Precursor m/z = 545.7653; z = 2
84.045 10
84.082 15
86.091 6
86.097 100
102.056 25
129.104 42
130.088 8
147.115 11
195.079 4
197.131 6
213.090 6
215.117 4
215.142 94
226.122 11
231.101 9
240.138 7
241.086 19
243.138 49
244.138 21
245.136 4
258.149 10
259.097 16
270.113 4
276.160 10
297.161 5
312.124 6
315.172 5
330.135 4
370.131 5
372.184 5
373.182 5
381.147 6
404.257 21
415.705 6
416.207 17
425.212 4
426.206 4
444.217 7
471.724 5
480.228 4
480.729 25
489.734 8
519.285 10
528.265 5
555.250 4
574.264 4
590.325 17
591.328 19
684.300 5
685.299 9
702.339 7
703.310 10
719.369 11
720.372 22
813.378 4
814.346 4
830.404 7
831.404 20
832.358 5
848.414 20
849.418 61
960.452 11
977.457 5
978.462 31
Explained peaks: 147.115 = y(1), 276.160 = y(2), 404.257 = y(3), 519.285 = y(4), 590.325 = y(5), 719.369 = y(6), 848.414 = y(7), 977.457 = y(8), 243.138 = b(2), 372.184 = b(3), 129.104 = y(1)-H2O, 130.088 = y(1)-NH3, 258.149 = y(2)-H2O, 702.339 = y(6)-NH3, 830.404 = y(7)-H2O, 415.705 = y(7)-H2O^2, 480.228 = y(8)-H2O^2, 215.142 = a(2), 231.101 = int(EE-CO), 241.086 = int(EE-H2O), 259.097 = int(EE), 312.124 = int(EEA-H2O), 315.172 = int(ADK), 330.135 = int(EEA), 444.217 = int(EADK), 84.045 = imm(E-H2O), 84.082 = imm(K-NH3), 86.097 = imm(L/I), 102.056 = imm(E)
Ranked matches:
#1 LEEEADKEK | very strong, 99%
PTMs: none
Elemental formula: C45H75N11O20
Theoretical neutral mass: 1089.5190 Da
Error: -2.7 ppm
Intensity explained: 60%
Cleavages seen: 8 of 8
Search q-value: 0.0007
Protein: DEAD-box ATP-dependent RNA helicase 35 (RH35, Q9LU46)
Protein's organism: Arabidopsis thaliana
Neutral mass: 1089.516 Da
Cleavage: one end was not made by the enzyme

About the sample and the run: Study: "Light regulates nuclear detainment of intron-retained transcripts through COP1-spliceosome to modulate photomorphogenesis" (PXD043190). Sample species: Arabidopsis thaliana. Proteins were proteolysed with trypsin. Fragmentation was carried out by HCD, with Orbitrap Fusion as the instrument.